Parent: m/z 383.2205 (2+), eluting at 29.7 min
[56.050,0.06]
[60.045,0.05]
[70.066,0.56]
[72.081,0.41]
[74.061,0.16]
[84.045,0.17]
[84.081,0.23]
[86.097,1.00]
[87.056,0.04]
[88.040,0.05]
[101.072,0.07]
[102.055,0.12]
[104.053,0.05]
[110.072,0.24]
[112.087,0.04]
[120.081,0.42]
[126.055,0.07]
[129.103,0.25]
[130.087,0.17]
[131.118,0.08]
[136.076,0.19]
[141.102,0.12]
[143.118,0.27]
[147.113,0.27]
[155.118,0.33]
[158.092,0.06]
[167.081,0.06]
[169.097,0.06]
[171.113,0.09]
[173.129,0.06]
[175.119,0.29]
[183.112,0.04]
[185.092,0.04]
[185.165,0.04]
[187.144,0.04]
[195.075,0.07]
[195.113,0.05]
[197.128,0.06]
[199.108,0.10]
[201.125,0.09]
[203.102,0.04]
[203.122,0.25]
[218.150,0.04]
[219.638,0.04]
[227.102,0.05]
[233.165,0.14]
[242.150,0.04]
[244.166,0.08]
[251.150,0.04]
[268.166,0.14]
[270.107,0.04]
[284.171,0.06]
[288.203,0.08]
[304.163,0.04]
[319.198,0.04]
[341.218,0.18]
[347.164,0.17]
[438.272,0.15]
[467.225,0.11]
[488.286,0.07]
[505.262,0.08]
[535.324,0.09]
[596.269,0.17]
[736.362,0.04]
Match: VMPPPPK
Match probability: 0.98
Molecular formula: C36H60N8O8S; Mass error: +1.3 ppm; Explained intensity: 33%; Bond coverage: 5 of 6; Protein's organism: Caenorhabditis elegans
Ions assigned: 70.066 (immonium P) | 72.081 (immonium V) | 84.081 (immonium K-NH3) | 104.053 (immonium M) | 129.103 (y(1)-H2O) | 130.087 (y(1)-NH3) | 147.113 (y(1)) | 203.122 (a(2)) | 219.638 (y(4)++) | 244.166 (y(2)) | 268.166 (y(5)++) | 341.218 (y(3)) | 438.272 (y(4)) | 535.324 (y(5))

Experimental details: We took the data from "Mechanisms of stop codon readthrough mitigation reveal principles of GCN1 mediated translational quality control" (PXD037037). Species in the dataset: Caenorhabditis elegans and Homo sapiens. Protein digestion was performed with trypsin. The fragmentation method was HCD, and the measurements were made on Q Exactive HF.